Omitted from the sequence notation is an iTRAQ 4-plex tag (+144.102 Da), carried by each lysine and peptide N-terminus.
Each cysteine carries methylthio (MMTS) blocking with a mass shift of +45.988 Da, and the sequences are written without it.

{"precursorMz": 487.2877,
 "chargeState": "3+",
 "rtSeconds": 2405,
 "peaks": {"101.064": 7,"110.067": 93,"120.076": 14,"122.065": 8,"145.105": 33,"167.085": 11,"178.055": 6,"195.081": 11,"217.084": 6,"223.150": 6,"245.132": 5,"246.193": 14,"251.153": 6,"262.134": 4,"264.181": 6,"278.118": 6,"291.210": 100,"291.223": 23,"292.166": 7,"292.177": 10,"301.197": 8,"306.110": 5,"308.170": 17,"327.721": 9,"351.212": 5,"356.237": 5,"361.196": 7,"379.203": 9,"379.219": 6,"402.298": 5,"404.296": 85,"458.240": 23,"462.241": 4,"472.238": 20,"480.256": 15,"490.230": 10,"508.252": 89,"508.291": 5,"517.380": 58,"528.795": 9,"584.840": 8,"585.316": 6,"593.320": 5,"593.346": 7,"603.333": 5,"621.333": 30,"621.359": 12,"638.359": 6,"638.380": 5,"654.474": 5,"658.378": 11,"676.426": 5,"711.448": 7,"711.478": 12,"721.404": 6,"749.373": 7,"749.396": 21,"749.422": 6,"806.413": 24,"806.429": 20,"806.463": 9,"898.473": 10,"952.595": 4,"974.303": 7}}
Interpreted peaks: a1 (264.18), y1 (291.21), b1 (292.18), internal GHL (308.17), y4++ (327.72), a2 (351.21), y5++ (356.24), b2-H2O (361.20), b2 (379.20), y2 (404.30), b7++ (472.24), a3 (480.26), b3-H2O (490.23), b3 (508.25), y3 (517.38), y9++ (584.84), b9++ (585.32), b4-H2O (603.33), b4 (621.33), y5 (711.45), b5 (749.40), b6 (806.41), y7 (952.60)
Best hit: FSELQGHLIK
Conf.: 99%
Modified residues: only the fixed ones
Molecular formula: C62[13C]6H110N16[15N]2O17
Error: -1.8 ppm
Matched intensity: 55%
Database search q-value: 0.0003
Observed mass: 1458.841 Da
Order not fixed by the main ion series: none

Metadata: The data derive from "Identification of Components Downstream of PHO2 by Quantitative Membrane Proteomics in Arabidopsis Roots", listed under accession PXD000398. Source organism: Arabidopsis thaliana. The study searched for proteins downstream of the ubiquitin-conjugating enzyme PHO2 in Arabidopsis roots. It used iTRAQ-labelled quantitative membrane proteomics, comparing wild type and the pho2 mutant under two phosphate growth conditions, with SCX-fractionated replicate sets. Sample conditions: material: root; fraction: SCX fraction 48. Enzyme: trypsin. The instrument was TripleTOF 5600.